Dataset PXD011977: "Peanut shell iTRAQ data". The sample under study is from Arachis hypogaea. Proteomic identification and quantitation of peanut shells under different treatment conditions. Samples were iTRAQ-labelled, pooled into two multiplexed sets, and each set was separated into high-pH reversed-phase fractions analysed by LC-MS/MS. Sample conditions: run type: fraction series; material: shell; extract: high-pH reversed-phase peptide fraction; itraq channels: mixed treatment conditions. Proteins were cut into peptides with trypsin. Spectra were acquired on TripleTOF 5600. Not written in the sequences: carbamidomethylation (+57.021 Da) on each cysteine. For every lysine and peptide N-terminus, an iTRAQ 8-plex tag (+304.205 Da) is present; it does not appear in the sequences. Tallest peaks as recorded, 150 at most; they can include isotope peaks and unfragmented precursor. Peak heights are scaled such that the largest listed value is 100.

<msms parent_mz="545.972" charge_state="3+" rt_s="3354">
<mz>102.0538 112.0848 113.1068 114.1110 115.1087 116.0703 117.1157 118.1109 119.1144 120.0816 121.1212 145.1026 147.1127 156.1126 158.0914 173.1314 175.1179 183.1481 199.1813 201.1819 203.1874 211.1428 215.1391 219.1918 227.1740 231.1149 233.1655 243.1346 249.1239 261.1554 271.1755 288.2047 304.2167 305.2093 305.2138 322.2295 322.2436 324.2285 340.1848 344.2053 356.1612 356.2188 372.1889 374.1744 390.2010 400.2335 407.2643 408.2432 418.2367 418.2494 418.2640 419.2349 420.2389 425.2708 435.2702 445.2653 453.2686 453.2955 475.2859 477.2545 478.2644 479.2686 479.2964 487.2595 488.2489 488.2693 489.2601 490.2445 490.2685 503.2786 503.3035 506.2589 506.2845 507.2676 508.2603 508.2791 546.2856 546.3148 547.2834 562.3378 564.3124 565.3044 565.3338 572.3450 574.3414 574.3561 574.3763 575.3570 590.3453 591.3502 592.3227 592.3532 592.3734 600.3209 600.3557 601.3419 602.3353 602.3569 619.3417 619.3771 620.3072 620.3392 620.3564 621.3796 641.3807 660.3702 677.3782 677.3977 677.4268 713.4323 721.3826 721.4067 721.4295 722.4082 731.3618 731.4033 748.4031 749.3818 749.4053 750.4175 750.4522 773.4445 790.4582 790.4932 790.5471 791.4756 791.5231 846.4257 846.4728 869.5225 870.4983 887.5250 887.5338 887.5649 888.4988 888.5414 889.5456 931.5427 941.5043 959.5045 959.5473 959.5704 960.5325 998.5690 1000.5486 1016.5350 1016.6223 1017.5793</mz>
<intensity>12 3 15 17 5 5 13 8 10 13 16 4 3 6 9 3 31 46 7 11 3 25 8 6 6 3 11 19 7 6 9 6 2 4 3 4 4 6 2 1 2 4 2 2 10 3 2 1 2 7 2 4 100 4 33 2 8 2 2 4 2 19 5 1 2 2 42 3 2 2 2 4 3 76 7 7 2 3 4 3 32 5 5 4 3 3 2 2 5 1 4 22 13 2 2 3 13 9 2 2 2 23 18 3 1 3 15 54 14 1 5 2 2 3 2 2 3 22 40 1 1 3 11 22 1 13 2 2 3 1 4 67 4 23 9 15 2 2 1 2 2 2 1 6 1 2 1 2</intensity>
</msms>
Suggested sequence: DSLEPLLEFLR
Confidence: 0.99
Other contenders: none
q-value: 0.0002
Ions assigned: 175.1179 [y1], 288.2047 [y2], 435.2702 [y3], 564.3124 [y4], 677.3977 [y5], 790.4932 [y6], 887.5338 [y7], 565.3338 [y9++], 420.2389 [b1], 507.2676 [b2], 620.3564 [b3], 749.4053 [b4], 959.5473 [b6], 158.0914 [y1-NH3], 271.1755 [y2-NH3], 418.2494 [y3-NH3], 660.3702 [y5-NH3], 773.4445 [y6-NH3], 869.5225 [y7-H2O], 870.4983 [y7-NH3], 998.5690 [y8-H2O], 489.2601 [b2-H2O], 602.3353 [b3-H2O], 479.2686 [a2], 592.3532 [a3], 721.4067 [a4], 931.5427 [a6], 183.1481 [PL-CO internal], 199.1813 [LL-CO internal], 211.1428 [PL internal], 215.1391 [LE-CO internal], 227.1740 [LL internal], 233.1655 [FL-CO internal], 243.1346 [LE internal], 261.1554 [FL internal], 324.2285 [PLL internal], 340.1848 [LEP internal], 356.2188 [LLE internal], 372.1889 [LEF-H2O internal], 390.2010 [LEF internal], 453.2686 [LEPL internal], 503.2786 [LLEF internal], 713.4323 [PLLEFL internal], 102.0538 [Imm-E], 112.0848 [Imm-R-NH3], 305.2138 [intact tag], 113.1068 [reporter], 114.1110 [reporter], 115.1087 [reporter], 117.1157 [reporter], 118.1109 [reporter], 119.1144 [reporter], 121.1212 [reporter], 490.2685 [b2-H2O isotope], 508.2791 [b2 isotope], 750.4175 [b4 isotope]